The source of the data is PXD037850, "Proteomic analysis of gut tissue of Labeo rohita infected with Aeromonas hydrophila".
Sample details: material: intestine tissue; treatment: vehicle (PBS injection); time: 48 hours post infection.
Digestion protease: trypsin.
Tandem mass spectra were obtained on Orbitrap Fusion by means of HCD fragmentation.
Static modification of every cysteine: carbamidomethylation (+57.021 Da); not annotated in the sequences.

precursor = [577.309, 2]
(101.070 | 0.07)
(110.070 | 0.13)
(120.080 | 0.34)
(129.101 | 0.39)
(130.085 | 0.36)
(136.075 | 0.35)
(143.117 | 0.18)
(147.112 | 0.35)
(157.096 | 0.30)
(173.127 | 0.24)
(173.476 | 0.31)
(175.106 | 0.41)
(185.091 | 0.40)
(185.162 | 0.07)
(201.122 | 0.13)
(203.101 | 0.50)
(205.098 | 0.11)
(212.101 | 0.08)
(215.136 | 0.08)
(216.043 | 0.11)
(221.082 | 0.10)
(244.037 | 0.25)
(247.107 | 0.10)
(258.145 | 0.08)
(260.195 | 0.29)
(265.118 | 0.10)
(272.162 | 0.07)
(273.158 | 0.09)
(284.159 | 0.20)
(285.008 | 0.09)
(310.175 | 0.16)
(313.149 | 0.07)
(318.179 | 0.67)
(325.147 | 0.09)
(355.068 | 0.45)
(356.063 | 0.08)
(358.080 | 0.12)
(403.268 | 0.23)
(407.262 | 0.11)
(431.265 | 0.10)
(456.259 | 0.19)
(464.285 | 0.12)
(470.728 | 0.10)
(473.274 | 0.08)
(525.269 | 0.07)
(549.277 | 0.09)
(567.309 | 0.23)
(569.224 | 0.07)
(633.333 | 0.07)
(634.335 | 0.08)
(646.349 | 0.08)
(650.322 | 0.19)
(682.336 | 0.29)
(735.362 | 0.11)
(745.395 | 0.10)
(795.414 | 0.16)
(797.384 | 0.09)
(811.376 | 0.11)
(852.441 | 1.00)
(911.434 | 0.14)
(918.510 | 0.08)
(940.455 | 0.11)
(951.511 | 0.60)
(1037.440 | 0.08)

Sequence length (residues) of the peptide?
11 amino acid residues.

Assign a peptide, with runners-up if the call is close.
TTVGIDGSLYK
Estimated confidence: secure

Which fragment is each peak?
129.10 [y1-H2O], 130.09 [y1-NH3], 136.08 [Imm-Y], 147.11 [y1], 175.11 [a2], 185.09 [b2-H2O], 203.10 [b2], 258.15 [internal-TVG], 284.16 [y5++], 310.18 [y2], 567.31 [y5], 682.34 [y6], 795.41 [y7], 852.44 [y8], 951.51 [y9]

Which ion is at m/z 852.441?
mz=852.441; ion=y8; description=the last 8 residues (GIDGSLYK), charge 1+

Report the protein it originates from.
hexokinase (H4Q32_009175, A0ABQ8M6F1), residues 1237 to 1247 (other genes whose proteins hold it: 1).